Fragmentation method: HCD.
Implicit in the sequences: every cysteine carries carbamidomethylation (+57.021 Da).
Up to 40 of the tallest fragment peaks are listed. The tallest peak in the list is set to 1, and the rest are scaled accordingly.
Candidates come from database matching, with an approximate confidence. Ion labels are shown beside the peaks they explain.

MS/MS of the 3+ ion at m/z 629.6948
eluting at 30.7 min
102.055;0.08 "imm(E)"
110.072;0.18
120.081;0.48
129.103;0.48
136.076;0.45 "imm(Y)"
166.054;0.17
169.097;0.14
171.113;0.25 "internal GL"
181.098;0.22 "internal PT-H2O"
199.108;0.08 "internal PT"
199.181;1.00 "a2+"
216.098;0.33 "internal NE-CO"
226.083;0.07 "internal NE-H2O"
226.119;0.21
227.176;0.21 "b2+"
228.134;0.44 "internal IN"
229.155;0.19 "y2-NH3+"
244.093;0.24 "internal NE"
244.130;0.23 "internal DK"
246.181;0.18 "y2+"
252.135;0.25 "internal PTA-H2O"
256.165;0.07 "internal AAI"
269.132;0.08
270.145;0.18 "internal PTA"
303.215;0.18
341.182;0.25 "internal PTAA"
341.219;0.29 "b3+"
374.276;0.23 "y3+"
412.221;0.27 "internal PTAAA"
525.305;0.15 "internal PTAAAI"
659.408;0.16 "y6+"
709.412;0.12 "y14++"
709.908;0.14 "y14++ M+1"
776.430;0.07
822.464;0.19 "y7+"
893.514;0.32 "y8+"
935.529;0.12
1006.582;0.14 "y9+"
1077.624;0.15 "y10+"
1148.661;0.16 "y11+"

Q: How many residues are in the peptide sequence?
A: Residues: 18.

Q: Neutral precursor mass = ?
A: Neutral mass: 1886.063 Da; formula: (m/z − 1.00728) × 3.

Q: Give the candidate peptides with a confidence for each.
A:
  IINEPTAAAIAYGLDKKV	0.99